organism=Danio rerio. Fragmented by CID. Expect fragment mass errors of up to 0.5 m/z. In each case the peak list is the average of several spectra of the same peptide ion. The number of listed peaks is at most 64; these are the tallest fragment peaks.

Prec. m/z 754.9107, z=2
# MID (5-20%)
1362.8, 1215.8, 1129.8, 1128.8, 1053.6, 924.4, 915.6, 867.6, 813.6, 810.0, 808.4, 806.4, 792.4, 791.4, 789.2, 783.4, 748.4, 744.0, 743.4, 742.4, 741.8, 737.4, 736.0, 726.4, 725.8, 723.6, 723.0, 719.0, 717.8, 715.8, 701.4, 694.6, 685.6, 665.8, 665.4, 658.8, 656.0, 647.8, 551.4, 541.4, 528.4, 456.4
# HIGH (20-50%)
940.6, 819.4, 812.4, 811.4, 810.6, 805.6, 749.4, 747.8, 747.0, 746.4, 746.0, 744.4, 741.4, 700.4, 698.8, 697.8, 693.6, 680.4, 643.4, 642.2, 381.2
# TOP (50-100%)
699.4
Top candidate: VVSAVLQLGNM(+15.99)SFK 0.99
Theoretical neutral mass: 1507.8069 Da
Order taken from the database: S3-V5
Ion assignments:
| m/z | ion |
|---|---|
| 699.4 | y6 |
| 810.6 | b8 |
| 746.0 | p-H2O++ |
| 697.8 | b7 |
| 642.2 | y5 |
| 812.4 | y7 |
| 700.4 | y6 isotope |
| 940.6 | y8 |
| 811.4 | b8 isotope |
| 381.2 | y3 |
| 680.4 | b7-NH3 |
| 1128.8 | b11 |
| 1053.6 | y9 |
| 867.6 | b9 |
| 456.4 | b5 |
| 551.4 | b6-H2O |
| 1129.8 | b11 isotope |
| 528.4 | y4 |
| 1362.8 | b13 |
| 813.6 | y7 isotope |
| 541.4 | a6 |
| 1215.8 | b12 |
| 656.0 | y12++ |